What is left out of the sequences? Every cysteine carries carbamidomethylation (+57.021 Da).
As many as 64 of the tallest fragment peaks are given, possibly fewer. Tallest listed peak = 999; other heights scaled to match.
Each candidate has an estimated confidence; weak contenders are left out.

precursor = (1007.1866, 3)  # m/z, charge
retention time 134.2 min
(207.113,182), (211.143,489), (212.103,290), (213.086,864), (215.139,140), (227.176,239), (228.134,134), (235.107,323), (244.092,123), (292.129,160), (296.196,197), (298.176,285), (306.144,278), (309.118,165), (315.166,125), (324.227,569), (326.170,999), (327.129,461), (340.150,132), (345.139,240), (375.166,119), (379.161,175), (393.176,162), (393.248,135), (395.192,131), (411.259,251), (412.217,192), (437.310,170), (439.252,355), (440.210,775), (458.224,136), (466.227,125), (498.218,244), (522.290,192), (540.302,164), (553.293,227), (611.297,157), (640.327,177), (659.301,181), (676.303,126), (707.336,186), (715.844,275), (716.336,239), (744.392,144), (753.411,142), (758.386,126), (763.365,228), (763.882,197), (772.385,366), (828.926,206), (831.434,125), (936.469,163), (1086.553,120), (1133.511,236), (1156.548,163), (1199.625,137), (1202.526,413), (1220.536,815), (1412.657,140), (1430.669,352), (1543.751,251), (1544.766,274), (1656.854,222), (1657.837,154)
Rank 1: ENTLMFM[+15.9949]HLSPILLLSLNPDIITGFSS [75%]; or ENTLM[+15.9949]FMHLSPILLLSLNPDIITGFSS [20%]
The doubt is over which residue is modified.
Protein: NADH-ubiquinone oxidoreductase chain 4 (MT-ND4, P03905)
Species: Homo sapiens
Observed mass: 3018.538 Da
Fragment annotation (first sequence): 326.170: internal PDI; 1220.536: b10; 440.210: b4-H2O; 324.227: internal PIL; 327.129: b3-H2O; 1202.526: b10-H2O; 772.385: b13++; 439.252: internal PDII; 1430.669: b12; 298.176: internal LSP; 306.144: internal TGF; 715.844: b12++; 1544.766: b13 M+1; 1543.751: b13; 411.259: internal LSPI; 498.218: y5; 345.139: b3; 1133.511: b9; 1656.854: b14; 828.926: b14++; 412.217: internal SLNP; 707.336: b12-NH3++; 659.301: b11++; 379.161: y4-H2O; 437.310: internal PILL; 540.302: internal PDIIT; 936.469: y9; 1156.548: b10-CH4SO; 393.176: internal TGFS; 292.129: internal GFS; 611.297: y6; 1412.657: b12-H2O; 458.224: b4; 340.150: y3; 315.166: internal SLN; 244.092: b2

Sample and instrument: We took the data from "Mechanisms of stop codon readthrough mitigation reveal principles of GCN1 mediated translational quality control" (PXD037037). Species listed for the study: Caenorhabditis elegans and Homo sapiens. The enzyme used for digestion was trypsin. The measurements used Q Exactive HF as the mass spectrometer and HCD for fragmentation.